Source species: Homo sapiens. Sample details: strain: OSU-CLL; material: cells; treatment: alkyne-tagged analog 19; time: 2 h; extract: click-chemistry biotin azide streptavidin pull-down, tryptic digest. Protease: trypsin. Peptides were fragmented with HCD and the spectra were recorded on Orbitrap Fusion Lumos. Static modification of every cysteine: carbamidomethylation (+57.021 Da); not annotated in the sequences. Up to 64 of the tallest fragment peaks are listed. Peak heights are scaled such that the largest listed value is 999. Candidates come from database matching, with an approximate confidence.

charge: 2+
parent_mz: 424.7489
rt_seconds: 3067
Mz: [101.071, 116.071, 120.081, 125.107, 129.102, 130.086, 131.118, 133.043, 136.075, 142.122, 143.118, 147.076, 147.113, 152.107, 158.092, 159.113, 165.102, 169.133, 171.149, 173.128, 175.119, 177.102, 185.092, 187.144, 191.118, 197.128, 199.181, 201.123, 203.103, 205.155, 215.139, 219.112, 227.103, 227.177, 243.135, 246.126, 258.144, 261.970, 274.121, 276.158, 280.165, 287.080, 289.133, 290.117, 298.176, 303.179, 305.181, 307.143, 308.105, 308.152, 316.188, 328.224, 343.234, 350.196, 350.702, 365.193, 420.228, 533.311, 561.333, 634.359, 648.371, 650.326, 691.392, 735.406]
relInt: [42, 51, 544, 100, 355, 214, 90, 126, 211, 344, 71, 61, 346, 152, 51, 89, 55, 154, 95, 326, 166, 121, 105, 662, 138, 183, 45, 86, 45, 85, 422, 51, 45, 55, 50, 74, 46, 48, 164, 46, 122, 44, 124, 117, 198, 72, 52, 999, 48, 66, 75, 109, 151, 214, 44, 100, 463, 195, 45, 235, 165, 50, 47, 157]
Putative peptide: LTTLLCK
ID confidence: 0.70
Other contenders: LTTILCK (confidence 0.30)
Measured neutral mass: 847.483 Da
Ions assigned (best match):
y1-H2O 129.102
y1-NH3 130.086
imm(C(cam)) 133.043
y1 147.113
int. TT-H2O 185.092
a2 187.144
b2-H2O 197.128
int. LL-CO 199.181
int. TT 203.103
b2 215.139
int. LL 227.177
int. LC-CO 246.126
int. LC 274.121
y2-H2O 289.133
y2-NH3 290.117
b3-H2O 298.176
y2 307.143
b3 316.188
int. TLL 328.224
y3 420.228
y4 533.311
y5 634.359
y6 735.406